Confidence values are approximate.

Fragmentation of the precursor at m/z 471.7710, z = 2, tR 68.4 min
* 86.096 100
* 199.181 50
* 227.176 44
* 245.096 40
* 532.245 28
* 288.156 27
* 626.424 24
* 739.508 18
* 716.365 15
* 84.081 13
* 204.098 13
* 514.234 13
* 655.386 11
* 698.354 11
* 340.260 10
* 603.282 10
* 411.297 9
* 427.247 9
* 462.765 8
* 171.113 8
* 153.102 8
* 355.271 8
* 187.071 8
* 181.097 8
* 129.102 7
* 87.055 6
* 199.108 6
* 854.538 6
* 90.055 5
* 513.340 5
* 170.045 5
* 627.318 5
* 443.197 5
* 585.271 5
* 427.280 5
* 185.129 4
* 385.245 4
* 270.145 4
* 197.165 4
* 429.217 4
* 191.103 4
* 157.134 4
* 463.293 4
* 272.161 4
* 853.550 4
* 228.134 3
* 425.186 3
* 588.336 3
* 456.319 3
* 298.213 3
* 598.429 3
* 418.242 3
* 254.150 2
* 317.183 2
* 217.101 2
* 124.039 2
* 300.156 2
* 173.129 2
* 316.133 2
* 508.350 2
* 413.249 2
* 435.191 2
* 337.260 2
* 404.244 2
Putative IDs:
  LLIAPM[+15.9949]PTA [confident, 99%]
PTMs: oxidation on M6
Molecular formula: C43H75N9O12S
Calculated mass: 941.5256 Da
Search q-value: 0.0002
Protein match: Ribonucleoside-diphosphate reductase large subunit (RRM1, P23921)
Location: 597-605
Protein's organism: Homo sapiens
Precursor neutral mass: 941.527 Da
Order not shown by the fragments: none
Identified fragments:
ion	m/z
immonium L/I	86.096
y1	90.055
IA-CO internal	157.134
PT-CO internal	171.113
PT-H2O internal	181.097
IA internal	185.129
y2	191.103
PT internal	199.108
a2	199.181
PM[+15.9949]-CO internal	217.101
b2	227.176
PM[+15.9949] internal	245.096
y3-H2O	270.145
y3	288.156
LIA internal	298.213
APM[+15.9949] internal	316.133
b3	340.260
b4	411.297
IAPM[+15.9949] internal	429.217
y4	435.191
PM[+15.9949]PT internal	443.197
p-H2O++	462.765
b5	508.350
y5-H2O	514.234
y5	532.245
y6-H2O	585.271
y6	603.282
b6	655.386
y7-H2O	698.354
y7	716.365
Probable second peptide in the scan: KLITGLLNA (2+, m/z 471.80): y2 204.098, y3 317.183, b3 355.271, b4 456.319, b5 513.340, y6 588.336, b6 626.424, b7 739.508, b8 853.550

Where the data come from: The origin of the sample is Homo sapiens. Conditions of this sample: run type: fraction series; strain: SK-N-MC expressing HLA-A*02:01; material: cells; health: Ewing sarcoma; treatment: interferon gamma; dose: 100 IU/mL; time: 24 h; extract: HLA class I peptides (bb7.2 immunoprecipitation); fraction: 3. Sample preparation did not include digestion with a protease. Instrument: Orbitrap Fusion (fragmentation by HCD).